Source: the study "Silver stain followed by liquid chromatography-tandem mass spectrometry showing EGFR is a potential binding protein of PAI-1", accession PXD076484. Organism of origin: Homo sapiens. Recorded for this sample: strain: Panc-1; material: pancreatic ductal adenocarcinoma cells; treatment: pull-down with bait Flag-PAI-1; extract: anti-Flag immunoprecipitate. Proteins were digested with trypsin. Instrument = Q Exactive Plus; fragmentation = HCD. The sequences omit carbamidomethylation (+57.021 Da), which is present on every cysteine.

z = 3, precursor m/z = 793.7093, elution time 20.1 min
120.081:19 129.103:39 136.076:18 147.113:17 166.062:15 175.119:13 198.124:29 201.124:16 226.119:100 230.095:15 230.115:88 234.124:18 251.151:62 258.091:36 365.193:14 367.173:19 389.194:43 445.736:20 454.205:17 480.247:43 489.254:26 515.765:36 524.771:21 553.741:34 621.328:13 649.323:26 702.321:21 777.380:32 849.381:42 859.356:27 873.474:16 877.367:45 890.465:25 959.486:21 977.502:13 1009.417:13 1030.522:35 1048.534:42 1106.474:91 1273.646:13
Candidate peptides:
1) LHNFHQLSAPQPCFTFSHPN: 0.99
Modifications: only the fixed ones | Theoretical neutral mass: 2378.1015 Da | Precursor mass error: +1.9 ppm | Explained intensity: 80% | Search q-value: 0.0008 | From protein: Protein arginine N-methyltransferase 5 (PRMT5, O14744) | Residues: 506-525 | Protein's organism: Homo sapiens | Measured neutral mass: 2378.106 Da | Specificity: one end was not made by the enzyme | Order not fixed by the main ion series: L1-H2, F4-H5, P10-Q11, C13-F14, T15-F16, P19-N20
Peak annotations: [(120.081, "immonium F"), (198.124, "internal PQ-CO"), (201.124, "internal LS"), (226.119, "internal PQ"), (230.095, "internal PC-CO"), (230.115, "y2"), (251.151, "b2"), (258.091, "internal PC"), (365.193, "b3"), (367.173, "y3"), (389.194, "b6++"), (445.736, "b7++"), (454.205, "y4"), (480.247, "b8-H2O++"), (489.254, "b8++"), (515.765, "b9-H2O++"), (524.771, "b9++"), (553.741, "y9++"), (621.328, "a5"), (649.323, "b5"), (702.321, "y6"), (777.380, "b6"), (890.465, "b7"), (959.486, "b8-H2O"), (977.502, "b8"), (1009.417, "y8"), (1030.522, "b9-H2O"), (1048.534, "b9"), (1106.474, "y9"), (1273.646, "b11")]